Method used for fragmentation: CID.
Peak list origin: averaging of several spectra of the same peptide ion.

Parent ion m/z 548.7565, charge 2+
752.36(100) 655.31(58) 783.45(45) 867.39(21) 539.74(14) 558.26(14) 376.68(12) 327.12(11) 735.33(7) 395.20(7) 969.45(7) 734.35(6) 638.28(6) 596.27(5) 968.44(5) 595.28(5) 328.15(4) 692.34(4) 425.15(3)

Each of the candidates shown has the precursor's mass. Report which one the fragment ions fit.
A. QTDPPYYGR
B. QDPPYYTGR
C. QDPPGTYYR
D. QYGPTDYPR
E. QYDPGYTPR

Candidate A, QTDPPYYGR.

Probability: 99%
Ion assignments: 327.12 [b3-H2O+] | 328.15 [y5++] | 376.68 [y6++] | 395.20 [y3+] | 425.15 [b4-NH3+] | 539.74 [p-H2O++] | 558.26 [y4+] | 638.28 [y5-NH3+] | 655.31 [y5+] | 735.33 [y6-NH3+] | 752.36 [y6+] | 867.39 [y7+] | 968.44 [y8+]